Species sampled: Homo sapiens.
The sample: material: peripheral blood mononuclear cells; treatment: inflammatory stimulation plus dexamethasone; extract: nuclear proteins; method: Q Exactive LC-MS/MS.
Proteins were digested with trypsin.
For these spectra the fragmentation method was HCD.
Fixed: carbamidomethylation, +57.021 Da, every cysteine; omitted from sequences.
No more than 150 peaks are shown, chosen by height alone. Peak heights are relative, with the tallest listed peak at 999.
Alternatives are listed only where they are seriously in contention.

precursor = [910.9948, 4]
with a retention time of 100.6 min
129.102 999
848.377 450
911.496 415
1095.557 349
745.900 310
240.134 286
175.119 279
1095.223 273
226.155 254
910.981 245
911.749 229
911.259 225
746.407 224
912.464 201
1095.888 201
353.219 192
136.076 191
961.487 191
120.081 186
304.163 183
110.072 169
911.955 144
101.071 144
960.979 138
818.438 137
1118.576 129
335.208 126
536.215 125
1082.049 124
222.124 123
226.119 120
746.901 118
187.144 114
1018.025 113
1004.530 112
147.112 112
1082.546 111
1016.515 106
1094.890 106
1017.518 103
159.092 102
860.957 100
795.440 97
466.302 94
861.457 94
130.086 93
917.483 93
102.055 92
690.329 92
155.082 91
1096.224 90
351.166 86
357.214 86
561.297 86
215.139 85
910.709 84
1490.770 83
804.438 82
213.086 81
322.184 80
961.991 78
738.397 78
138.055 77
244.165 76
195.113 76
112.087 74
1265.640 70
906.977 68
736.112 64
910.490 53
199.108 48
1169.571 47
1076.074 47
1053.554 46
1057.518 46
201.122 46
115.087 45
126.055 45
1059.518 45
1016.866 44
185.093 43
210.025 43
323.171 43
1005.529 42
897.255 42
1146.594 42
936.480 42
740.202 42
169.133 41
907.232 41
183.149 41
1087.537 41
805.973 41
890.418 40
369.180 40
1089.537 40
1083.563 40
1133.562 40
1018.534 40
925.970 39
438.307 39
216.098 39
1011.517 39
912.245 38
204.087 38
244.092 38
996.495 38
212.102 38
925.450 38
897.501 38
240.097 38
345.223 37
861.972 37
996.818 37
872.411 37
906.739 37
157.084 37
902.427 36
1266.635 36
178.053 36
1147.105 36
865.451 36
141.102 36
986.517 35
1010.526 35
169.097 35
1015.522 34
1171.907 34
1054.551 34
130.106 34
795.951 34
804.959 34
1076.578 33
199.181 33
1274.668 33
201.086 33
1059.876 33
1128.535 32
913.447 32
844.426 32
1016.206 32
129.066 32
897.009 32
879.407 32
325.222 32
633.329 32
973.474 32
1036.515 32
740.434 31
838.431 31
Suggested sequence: [Gln->pyro-Glu]-QKLLEKIEEKQKELAETEPKFNSVKEKEER (0.99)
Theoretical neutral mass: 3639.9360 Da | Source protein: Structural maintenance of chromosomes protein 3 (SMC3, Q9UQE7) | Protein positions: 331-360 | Organism: Homo sapiens
Peak assignments: imm(Q) (101.071), imm(E) (102.055), imm(R-NH3) (112.087), imm(F) (120.081), y(1) (175.119), b(2)-H2O (222.124), b(2) (240.134), y(2) (304.163), a(3) (325.222), b(3)-H2O (335.208), b(3) (353.219), int. VKE (357.214), a(4) (438.307), b(4) (466.302), y(4) (561.297), y(10)²⁺ (633.329), y(5) (690.329), y(12)²⁺ (745.900), y(12)²⁺ isotope (746.407), b(13)-H2O²⁺ (795.440), b(13)²⁺ (804.438), y(6) (818.438), y(14)²⁺ (860.957), y(14)²⁺ isotope (861.457), p-NH3⁴⁺ (906.739), y(15)²⁺ (925.450), y(16)²⁺ (960.979), y(16)²⁺ isotope (961.487), y(16)²⁺ 2nd isotope (961.991), y(8)-H2O (986.517), y(8) (1004.530), y(8) isotope (1005.529), y(25)³⁺ (1016.206), b(18)²⁺ (1076.074), b(18)²⁺ isotope (1076.578), y(18)²⁺ (1082.049), y(18)²⁺ isotope (1082.546), y(9) (1118.576), y(10) (1265.640), y(10) isotope (1266.635), y(12) (1490.770)